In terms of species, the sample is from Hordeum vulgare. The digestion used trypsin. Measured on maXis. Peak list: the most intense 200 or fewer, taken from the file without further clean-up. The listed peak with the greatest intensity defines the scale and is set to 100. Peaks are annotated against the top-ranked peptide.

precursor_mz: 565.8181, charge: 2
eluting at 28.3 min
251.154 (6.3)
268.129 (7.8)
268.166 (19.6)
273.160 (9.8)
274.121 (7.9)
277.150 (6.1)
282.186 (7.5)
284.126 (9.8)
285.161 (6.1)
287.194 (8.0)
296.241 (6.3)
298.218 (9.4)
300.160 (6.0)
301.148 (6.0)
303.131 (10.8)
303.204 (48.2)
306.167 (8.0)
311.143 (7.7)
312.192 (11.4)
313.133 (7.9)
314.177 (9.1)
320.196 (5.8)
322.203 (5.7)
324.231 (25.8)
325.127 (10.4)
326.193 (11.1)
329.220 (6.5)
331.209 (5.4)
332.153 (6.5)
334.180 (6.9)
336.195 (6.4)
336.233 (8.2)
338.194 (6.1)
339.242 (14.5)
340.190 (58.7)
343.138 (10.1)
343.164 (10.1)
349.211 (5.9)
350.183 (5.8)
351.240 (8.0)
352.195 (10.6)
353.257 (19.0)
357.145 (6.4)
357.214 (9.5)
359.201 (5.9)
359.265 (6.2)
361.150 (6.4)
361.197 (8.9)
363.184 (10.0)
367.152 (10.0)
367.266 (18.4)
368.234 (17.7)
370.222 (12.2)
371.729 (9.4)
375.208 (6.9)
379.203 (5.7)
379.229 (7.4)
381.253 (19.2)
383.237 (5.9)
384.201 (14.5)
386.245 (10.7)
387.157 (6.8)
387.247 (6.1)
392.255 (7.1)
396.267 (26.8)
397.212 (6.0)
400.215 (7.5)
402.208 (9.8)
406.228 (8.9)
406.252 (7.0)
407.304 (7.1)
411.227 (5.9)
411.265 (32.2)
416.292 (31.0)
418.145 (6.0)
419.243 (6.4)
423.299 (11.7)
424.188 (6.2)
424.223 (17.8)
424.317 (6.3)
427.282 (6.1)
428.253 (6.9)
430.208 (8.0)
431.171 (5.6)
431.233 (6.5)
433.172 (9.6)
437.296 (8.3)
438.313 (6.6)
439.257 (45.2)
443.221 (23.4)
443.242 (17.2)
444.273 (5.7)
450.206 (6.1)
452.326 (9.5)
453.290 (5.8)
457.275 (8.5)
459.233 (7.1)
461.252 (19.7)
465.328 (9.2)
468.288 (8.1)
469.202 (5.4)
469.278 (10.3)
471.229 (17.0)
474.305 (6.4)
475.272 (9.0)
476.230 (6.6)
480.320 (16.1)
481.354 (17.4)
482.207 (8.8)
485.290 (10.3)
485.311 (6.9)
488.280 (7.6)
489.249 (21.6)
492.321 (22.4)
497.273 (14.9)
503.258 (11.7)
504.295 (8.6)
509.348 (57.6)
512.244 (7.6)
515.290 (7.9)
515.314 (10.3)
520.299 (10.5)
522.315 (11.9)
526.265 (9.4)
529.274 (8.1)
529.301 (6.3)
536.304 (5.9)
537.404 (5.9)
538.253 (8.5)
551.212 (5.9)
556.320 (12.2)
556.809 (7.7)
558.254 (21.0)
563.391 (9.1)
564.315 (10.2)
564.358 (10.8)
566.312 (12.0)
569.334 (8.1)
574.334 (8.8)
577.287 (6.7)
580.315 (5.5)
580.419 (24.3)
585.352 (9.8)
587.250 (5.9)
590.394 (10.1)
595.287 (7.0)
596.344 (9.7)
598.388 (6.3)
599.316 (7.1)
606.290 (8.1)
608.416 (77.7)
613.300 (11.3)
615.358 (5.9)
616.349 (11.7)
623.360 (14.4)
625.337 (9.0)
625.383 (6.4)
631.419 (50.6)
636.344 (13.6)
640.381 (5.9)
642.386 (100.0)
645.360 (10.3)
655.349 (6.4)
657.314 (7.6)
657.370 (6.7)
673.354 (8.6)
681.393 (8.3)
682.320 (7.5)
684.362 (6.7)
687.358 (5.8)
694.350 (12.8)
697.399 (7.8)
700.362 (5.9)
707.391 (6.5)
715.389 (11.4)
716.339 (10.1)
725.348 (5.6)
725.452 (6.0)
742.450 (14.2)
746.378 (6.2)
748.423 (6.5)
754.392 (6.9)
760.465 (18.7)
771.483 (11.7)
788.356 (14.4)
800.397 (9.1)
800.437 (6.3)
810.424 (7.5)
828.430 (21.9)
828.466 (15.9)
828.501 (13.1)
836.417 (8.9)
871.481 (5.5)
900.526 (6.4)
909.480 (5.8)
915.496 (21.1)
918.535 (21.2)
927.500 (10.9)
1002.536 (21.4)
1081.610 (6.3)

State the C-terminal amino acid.
K (lysine).

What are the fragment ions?
642.386 -> y6, 303.204 -> y3, 416.292 -> y4, 828.430 -> b7, 489.249 -> b4, 1002.536 -> y9, 915.496 -> y8, 461.252 -> a4, 828.466 -> y7, 927.500 -> b8, 406.228 -> y7-17^2, 556.809 -> precursor-18^2, 810.424 -> b7-18, 800.437 -> a7, 285.161 -> b3-18, 909.480 -> b8-18

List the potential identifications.
KSSWPELVGK
Probability: 99%

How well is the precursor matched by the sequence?
Theoretical m/z 565.8139; mass error +7.5 ppm.

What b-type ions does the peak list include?
b4, b7 and b8.